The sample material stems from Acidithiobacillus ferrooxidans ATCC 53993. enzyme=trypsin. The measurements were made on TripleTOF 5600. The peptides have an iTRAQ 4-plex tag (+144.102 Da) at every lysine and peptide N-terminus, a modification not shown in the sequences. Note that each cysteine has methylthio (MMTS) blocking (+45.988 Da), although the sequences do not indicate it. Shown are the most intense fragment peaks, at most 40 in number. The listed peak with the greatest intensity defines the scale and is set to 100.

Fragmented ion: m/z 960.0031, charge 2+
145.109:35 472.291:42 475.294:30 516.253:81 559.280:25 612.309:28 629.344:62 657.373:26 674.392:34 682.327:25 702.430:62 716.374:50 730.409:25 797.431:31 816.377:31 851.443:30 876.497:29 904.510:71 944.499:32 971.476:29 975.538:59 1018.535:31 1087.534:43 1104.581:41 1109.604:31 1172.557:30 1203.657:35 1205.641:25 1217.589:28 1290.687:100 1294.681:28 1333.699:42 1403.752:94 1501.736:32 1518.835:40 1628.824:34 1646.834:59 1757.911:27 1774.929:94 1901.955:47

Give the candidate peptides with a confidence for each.
QQDLSVEASDMVALLR - secure

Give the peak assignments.
mz,ion
1290.687,y12
1403.752,y13
516.253,b3
904.510,y8
702.430,y6
629.344,b4
1646.834,y15
975.538,y9
716.374,b5
1087.534,y10-NH3
1104.581,y10
1203.657,y11
145.109,cleaved tag
1628.824,y15-H2O
1501.736,y14-NH3
944.499,b7
797.431,b6-H2O
612.309,b4-NH3
1217.589,b10

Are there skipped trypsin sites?
No site was missed.

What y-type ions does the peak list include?
y6, y8, y9, y10, y11, y12, y13 and y15.